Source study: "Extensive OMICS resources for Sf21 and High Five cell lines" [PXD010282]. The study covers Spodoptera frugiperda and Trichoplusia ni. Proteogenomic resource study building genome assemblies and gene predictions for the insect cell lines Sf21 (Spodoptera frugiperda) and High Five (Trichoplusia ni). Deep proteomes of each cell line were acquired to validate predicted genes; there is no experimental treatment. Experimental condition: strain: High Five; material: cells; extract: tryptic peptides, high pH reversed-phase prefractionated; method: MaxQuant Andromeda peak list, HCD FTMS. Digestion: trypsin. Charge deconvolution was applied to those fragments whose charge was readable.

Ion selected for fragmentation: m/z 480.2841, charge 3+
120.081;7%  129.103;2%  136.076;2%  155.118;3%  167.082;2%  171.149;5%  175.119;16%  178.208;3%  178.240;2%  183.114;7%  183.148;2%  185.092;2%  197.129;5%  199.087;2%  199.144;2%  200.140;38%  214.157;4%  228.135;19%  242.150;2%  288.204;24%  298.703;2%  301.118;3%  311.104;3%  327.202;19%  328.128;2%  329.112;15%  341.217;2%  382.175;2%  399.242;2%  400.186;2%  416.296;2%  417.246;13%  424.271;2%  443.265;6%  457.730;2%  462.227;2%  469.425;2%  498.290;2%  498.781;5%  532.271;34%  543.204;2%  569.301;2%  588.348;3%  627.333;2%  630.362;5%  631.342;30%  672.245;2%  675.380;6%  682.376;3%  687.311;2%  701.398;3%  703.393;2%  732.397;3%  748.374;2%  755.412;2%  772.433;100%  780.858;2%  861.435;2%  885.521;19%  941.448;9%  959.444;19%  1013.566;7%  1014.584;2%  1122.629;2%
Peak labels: 175.119 [y1], 416.296 [y3], 588.348 [y5], 675.380 [y6], 772.433 [y7], 885.521 [y8], 443.265 [y8(2+)], 1013.566 [y9], 228.135 [b2], 327.202 [b3], 755.412 [y7-17], 498.290 [y9-18(2+)], 498.781 [y9-17(2+)], 200.140 [a2], 167.082 [internal-PS-18], 171.149 [internal-VV-28], 185.092 [internal-PS], 199.144 [internal-VV], 214.157 [internal-QL-28], 242.150 [internal-QL], 341.217 [internal-VQL]
Hits: {"NIVVQLPSGDIKR": "very strong"}
Calculated mass: 1437.8304 Da; Error: +0.1 ppm; From protein: Eukaryotic translation initiation factor 3 subunit J (LOC113505388, A0A7E5WTG1); Protein positions: 168-180; Species: Trichoplusia ni